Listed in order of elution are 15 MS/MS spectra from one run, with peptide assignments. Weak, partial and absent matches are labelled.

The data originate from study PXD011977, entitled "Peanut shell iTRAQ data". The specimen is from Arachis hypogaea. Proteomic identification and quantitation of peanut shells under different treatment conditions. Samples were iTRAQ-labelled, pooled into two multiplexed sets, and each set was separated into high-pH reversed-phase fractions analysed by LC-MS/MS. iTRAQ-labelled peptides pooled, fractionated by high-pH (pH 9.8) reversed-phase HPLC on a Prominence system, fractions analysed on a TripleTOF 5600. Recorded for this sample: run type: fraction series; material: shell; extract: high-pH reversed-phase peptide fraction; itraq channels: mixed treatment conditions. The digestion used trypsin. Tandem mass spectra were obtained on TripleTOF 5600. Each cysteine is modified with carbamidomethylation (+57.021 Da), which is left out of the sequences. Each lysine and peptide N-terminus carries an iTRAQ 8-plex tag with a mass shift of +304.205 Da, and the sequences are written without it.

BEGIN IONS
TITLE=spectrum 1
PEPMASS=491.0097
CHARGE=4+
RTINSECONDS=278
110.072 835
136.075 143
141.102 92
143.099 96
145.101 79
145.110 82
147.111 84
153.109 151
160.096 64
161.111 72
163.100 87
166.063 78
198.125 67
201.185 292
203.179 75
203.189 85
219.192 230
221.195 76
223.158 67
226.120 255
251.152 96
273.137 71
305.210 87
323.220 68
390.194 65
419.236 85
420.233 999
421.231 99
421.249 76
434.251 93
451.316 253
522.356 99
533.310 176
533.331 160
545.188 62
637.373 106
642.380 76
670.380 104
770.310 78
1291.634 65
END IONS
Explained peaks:
ion	m/z
y1	451.32
y2	522.36
y3	637.37
y8	1291.63
b1	420.23
b2	533.33
b3	670.38
a3	642.38
int PQ-CO	198.13
int PQ	226.12
int PQYHED	770.31
immonium H	110.07
immonium Y	136.08
intact tag	305.21
Interpretation: DIHPQYHEDAK
Est. probability: 99%
Modified residues: only the fixed ones
Chemical formula: C73[13C]14H133N23[15N]2O26
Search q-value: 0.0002

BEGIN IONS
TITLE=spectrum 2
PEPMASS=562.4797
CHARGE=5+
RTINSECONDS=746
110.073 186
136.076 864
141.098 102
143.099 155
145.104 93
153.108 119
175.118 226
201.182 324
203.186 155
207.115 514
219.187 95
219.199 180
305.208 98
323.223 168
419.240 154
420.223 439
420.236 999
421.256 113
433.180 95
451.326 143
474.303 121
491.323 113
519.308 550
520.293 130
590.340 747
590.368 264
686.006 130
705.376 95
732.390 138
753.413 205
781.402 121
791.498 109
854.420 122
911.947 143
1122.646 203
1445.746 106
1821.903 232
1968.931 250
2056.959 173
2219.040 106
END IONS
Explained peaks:
ion	m/z
y1	175.12
y4	791.50
y5^2	474.30
y9^2	732.39
y11^2	854.42
y12	1821.90
y13	1968.93
y14^3	686.01
y15	2219.04
b1	420.24
b2	519.31
b3	590.34
b4	753.41
y9-H2O	1445.75
immonium Y	136.08
Interpretation: DVAYSFNEDEEEERPSKR
Est. probability: 99%
Modified residues: only the fixed ones
Chemical formula: C106[13C]14H186N32[15N]2O43
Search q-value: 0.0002

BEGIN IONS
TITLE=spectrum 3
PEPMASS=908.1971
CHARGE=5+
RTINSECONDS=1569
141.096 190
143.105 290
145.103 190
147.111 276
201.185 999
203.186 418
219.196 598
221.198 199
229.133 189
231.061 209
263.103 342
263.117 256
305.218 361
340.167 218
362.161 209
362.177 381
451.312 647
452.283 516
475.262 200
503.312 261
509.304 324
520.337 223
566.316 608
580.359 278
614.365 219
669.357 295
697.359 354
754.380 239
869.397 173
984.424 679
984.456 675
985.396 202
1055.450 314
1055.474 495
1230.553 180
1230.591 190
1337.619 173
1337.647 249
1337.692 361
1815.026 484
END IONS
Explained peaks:
ion	m/z
y1	451.31
y2	580.36
y10	1337.69
y10^2	669.36
b1	452.28
b2	509.30
b3	566.32
b4	697.36
b5	754.38
b6	869.40
b7	984.42
b8	1055.47
Interpretation: FGGMGDDAMGDFDDDDDDEQEVSKPGGQETSTEK
Est. probability: 90%
Modified residues: only the fixed ones
Chemical formula: C166[13C]21H286N47[15N]3O76S2
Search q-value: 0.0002

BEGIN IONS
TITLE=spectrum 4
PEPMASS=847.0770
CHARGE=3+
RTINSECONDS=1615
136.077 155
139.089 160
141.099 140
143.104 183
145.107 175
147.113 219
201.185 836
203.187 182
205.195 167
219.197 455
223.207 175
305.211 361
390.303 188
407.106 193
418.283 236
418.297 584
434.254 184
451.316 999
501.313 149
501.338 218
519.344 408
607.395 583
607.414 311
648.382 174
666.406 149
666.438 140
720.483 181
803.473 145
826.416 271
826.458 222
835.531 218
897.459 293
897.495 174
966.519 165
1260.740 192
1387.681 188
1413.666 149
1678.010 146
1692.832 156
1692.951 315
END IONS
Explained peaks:
ion	m/z
y1	451.32
y3	607.41
y4	720.48
y5	835.53
b1	418.30
b2	519.34
b3	666.41
b4	826.46
b5	897.50
b10	1413.67
b2-H2O	501.34
b6-H2O	966.52
a1	390.30
int CMD	407.11
intact tag	305.21
Interpretation: LTFCASSNNNCMDIGVK
Est. probability: 99%
Modified residues: only the fixed ones
Chemical formula: C92[13C]14H175N29[15N]2O34S3
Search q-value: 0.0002

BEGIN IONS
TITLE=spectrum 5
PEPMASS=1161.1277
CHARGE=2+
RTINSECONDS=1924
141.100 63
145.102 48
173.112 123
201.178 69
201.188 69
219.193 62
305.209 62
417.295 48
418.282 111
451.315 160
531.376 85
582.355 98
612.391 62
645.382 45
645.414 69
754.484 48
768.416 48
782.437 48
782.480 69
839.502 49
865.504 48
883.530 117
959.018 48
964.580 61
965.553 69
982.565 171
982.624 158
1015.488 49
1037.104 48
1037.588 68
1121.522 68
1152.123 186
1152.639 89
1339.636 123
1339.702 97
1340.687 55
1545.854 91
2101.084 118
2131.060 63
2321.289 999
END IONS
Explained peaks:
ion	m/z
y1	451.32
y2	582.36
y4	768.42
y9	1339.70
b2	531.38
b3	645.41
b4	782.48
b5	883.53
b5-H2O	865.50
b6-H2O	964.58
b6-NH3	965.55
a4	754.48
p-H2O^2	1152.12
p-NH3^2	1152.64
intact tag	305.21
Interpretation: IINHTVPETLMADMK
Est. probability: 99%
Modified residues: only the fixed ones
Chemical formula: C88[13C]14H173N25[15N]2O29S2
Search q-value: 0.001

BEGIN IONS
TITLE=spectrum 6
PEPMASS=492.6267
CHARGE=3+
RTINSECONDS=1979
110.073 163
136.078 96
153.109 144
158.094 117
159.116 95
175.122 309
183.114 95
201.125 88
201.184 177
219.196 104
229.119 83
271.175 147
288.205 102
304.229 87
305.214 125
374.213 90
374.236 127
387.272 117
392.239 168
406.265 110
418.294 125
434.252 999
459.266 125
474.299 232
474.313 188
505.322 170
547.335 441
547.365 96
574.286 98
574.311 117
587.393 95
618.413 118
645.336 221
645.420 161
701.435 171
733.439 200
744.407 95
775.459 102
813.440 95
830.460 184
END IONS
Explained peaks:
ion	m/z
y1	175.12
y2	288.21
y3	387.27
y4	474.30
y5	587.39
y6	701.44
y7	830.46
b1	434.25
b2	547.34
b4	775.46
y1-NH3	158.09
y2-NH3	271.18
y7-NH3	813.44
a1	406.27
a3	618.41
int LS-H2O	183.11
int LS	201.13
int VE	229.12
intact tag	305.21
Interpretation: ELVENLSVLR
Est. probability: 99%
Modified residues: only the fixed ones
Chemical formula: C58[13C]7H114N17[15N]O20
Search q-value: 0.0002

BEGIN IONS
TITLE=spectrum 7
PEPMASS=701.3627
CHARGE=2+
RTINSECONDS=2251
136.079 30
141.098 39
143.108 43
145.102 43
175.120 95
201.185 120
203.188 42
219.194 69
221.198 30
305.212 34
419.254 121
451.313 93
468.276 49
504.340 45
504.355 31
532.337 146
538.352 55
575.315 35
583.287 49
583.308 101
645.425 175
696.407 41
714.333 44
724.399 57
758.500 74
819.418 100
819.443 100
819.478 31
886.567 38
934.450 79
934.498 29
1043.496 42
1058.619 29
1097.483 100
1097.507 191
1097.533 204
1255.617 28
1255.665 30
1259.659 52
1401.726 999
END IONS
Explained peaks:
ion	m/z
y1	175.12
y5	575.32
y7	819.44
y8	934.45
b1	468.28
b2	583.31
b3	714.33
intact tag	305.21
Interpretation: YDMLAELSR
Est. probability: 90%
Modified residues: only the fixed ones
Chemical formula: C54[13C]7H100N15[15N]O19S
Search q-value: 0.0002

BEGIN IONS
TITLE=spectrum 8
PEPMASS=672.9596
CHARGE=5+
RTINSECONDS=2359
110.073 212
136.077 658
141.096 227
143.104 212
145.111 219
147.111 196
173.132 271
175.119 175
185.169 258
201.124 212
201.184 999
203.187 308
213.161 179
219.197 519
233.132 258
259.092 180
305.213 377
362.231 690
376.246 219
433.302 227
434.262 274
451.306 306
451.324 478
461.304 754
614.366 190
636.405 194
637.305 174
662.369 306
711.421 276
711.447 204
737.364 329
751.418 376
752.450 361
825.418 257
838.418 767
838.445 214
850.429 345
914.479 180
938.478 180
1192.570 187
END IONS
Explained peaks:
ion	m/z
y1	451.32
b1	362.23
b2	461.30
b5	838.42
a2	433.30
immonium H	110.07
intact tag	305.21
Interpretation: GVFDDVSLVLVGDHGMVGTCDKK
Est. probability: 60%

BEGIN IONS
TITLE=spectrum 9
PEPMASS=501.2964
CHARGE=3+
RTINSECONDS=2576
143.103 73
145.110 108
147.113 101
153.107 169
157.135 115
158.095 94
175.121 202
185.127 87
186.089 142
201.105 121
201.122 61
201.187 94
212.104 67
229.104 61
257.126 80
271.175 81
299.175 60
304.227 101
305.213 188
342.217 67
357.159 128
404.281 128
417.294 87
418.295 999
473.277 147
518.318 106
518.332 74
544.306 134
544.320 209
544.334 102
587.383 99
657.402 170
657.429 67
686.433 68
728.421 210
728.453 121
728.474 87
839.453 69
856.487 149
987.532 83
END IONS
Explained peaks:
ion	m/z
y1	175.12
y4	473.28
y5	544.32
y6	657.40
y7	728.45
y8	856.49
y9	987.53
b1	418.30
y1-NH3	158.10
y2-NH3	271.18
y3-NH3	342.22
int AI-CO	157.14
int AI	185.13
int PMQ	357.16
intact tag	305.21
Interpretation: IPMQAIANALR
Est. probability: 99%
Modified residues: only the fixed ones
Chemical formula: C59[13C]7H116N19[15N]O17S
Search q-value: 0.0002

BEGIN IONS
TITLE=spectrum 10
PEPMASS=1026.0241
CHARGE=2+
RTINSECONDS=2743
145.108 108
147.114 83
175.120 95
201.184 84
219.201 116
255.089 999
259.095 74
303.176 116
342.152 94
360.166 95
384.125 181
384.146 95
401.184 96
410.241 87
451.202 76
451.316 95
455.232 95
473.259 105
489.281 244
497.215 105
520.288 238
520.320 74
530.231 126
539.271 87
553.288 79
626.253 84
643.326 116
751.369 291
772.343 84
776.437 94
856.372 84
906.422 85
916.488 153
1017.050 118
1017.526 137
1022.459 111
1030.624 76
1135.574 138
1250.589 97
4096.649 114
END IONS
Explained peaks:
ion	m/z
y1	175.12
y4	489.28
y6	751.37
y10	1135.57
y11	1250.59
b6	916.49
p-H2O^2	1017.05
p-NH3^2	1017.53
Interpretation: TNPLADIGVDFDSINR
Est. probability: 90%
Modified residues: only the fixed ones
Chemical formula: C82[13C]7H143N24[15N]O30
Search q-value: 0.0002

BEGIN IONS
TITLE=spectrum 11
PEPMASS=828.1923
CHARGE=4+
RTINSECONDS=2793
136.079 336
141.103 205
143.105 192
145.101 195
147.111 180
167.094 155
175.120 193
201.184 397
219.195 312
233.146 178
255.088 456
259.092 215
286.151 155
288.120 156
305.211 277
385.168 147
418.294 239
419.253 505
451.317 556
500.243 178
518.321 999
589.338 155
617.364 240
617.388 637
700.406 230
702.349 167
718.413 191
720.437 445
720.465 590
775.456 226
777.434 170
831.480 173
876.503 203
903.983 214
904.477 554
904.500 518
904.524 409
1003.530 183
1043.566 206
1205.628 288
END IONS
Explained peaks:
ion	m/z
y1	451.32
y7	1043.57
b1	419.25
b2	518.32
b3	617.39
b5	775.46
b6	904.50
b9	1205.63
y5-H2O	831.48
a6	876.50
int TGE	288.12
intact tag	305.21
Interpretation: NVVTGEVSDLSVNGLFFAIGHEPATK
Est. probability: 90%
Modified residues: only the fixed ones
Chemical formula: C135[13C]14H237N37[15N]2O45
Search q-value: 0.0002

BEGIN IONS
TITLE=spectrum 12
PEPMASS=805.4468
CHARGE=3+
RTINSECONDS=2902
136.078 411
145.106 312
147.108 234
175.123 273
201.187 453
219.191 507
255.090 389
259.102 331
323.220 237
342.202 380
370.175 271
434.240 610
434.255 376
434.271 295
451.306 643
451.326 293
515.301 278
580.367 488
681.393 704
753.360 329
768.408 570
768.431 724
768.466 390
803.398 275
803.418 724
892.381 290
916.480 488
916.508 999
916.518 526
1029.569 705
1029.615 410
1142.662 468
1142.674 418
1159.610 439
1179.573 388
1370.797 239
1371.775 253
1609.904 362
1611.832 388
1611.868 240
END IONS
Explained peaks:
ion	m/z
y1	451.33
y2	580.37
y4	768.43
y7	1159.61
b1	434.26
b5	803.42
b6	916.51
b7	1029.57
b8	1142.67
b10	1370.80
int LLD	342.20
int PSAN	370.18
immonium Y	136.08
Interpretation: EPSANLILLDYISTEK
Est. probability: 99%
Modified residues: only the fixed ones
Chemical formula: C95[13C]14H180N24[15N]2O34
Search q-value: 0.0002

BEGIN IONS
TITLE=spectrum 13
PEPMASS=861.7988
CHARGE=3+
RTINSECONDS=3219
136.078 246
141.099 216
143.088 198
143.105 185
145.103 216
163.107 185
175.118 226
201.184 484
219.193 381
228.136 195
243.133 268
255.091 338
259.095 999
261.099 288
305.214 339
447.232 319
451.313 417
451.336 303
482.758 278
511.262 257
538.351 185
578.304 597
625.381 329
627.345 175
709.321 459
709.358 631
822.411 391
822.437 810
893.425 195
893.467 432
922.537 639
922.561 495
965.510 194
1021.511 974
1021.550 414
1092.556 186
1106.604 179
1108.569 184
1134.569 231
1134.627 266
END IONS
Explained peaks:
ion	m/z
y1	451.31
y2	538.35
y3	625.38
y6	922.56
b3	578.30
b4	709.36
b5	822.44
b6	893.47
b8	1021.51
b9	1134.63
intact tag	305.21
Interpretation: SADMLAAGLLEVADPSLSSK
Est. probability: 99%
Modified residues: only the fixed ones
Chemical formula: C98[13C]14H191N27[15N]2O37S
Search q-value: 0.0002

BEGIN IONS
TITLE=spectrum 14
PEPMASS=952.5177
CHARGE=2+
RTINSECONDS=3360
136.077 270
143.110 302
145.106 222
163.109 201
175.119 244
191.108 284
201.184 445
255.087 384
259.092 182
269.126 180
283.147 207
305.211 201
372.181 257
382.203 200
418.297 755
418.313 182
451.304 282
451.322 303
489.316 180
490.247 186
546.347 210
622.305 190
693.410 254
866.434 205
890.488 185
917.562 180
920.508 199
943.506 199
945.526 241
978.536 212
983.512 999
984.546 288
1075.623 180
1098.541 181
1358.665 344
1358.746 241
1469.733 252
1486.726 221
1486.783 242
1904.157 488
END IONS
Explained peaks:
ion	m/z
y1	175.12
y8	983.51
y9	1098.54
y11	1358.67
y12	1486.78
b1	418.30
b2	546.35
b3	693.41
b6	978.54
y12-NH3	1469.73
p-H2O^2	943.51
immonium Y	136.08
Interpretation: LQFLDGIYFTNLR
Est. probability: 99%
Modified residues: only the fixed ones
Chemical formula: C83[13C]7H138N21[15N]O23
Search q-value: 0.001

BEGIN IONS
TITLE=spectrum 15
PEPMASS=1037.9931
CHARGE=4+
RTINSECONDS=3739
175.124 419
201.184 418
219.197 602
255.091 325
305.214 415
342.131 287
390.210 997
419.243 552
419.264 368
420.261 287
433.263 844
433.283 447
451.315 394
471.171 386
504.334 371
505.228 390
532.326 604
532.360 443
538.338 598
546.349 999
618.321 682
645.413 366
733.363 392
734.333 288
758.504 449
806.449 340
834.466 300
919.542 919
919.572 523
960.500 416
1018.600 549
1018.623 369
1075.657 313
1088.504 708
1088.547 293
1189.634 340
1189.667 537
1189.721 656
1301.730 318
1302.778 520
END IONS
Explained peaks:
ion	m/z
y3	390.21
y4	505.23
y5	618.32
y10	1088.55
b1	433.26
b2	546.35
b5	919.54
b6	1018.62
b7	1075.66
b8	1189.67
b9	1302.78
int PED	342.13
int PEDE	471.17
intact tag	305.21
Interpretation: QLPYLVGNIVEILEM[Oxidation]NPEDEAEEDGANIDLDSQR
Est. probability: 90%
Modified residues: oxidation on M15
Chemical formula: C170[13C]7H282N45[15N]O66S
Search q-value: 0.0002